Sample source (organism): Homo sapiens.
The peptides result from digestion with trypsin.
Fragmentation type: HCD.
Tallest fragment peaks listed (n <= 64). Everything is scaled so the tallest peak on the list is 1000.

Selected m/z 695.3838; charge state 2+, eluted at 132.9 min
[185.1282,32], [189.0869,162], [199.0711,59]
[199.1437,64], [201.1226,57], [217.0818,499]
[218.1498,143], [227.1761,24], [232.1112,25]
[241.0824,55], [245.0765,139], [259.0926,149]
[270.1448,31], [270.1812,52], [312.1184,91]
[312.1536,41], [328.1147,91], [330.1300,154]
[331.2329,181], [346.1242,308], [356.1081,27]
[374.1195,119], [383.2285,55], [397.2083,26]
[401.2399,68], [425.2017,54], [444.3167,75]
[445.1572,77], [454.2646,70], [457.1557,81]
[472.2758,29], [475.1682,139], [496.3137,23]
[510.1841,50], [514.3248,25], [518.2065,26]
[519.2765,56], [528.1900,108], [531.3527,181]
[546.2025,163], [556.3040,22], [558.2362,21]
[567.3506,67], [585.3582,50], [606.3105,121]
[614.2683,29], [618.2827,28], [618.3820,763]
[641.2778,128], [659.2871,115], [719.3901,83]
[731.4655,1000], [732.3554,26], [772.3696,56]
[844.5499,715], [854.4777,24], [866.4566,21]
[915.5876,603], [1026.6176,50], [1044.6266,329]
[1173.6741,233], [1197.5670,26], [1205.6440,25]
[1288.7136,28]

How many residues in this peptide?
The peptide is 13 residues long.

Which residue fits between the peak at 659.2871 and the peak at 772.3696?
The separation is 113.0825, consistent with leucine or isoleucine (L/I) at residue mass 113.0841.

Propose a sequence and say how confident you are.
TDEQ[Deamidated]ALLSSILAK
Confidence: 0.99

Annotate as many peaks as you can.
731.4655 is y7, 618.3820 is y6, 844.5499 is y8, 915.5876 is y9, 217.0818 is b2, 1044.6266 is y10, 346.1242 is b3, 1173.6741 is y11, 531.3527 is y5, 331.2329 is y3, 546.2025 is b5, 189.0869 is a2, 330.1300 is internal-EQ[Deamidated]A, 259.0926 is internal-EQ[Deamidated], 218.1498 is y2, 475.1682 is b4, 245.0765 is internal-DE, 641.2778 is b6-H2O, 374.1195 is internal-DEQ[Deamidated], 659.2871 is b6, 528.1900 is b5-H2O, 312.1184 is internal-EQ[Deamidated]A-H2O, 328.1147 is b3-H2O, 457.1557 is b4-H2O, 445.1572 is internal-DEQ[Deamidated]A, 444.3167 is y4, 401.2399 is internal-LLSS, 199.0711 is b2-H2O, 201.1226 is y2-NH3, 772.3696 is b7, 241.0824 is internal-EQ[Deamidated]-H2O, 1026.6176 is y10-H2O, 185.1282 is internal-AL, 1288.7136 is y12, 356.1081 is internal-DEQ[Deamidated]-H2O, 518.2065 is a5, 514.3248 is y5-NH3, 227.1761 is internal-LL
Looks chimeric with: VVALSMSPVDDTFISGSLDK, charge 3, m/z 694.36; its peaks: 199.1437 is b2, 270.1812 is b3, 519.2765 is y5, 606.3105 is y6, 719.3901 is y7, 866.4566 is y8, 1197.5670 is y11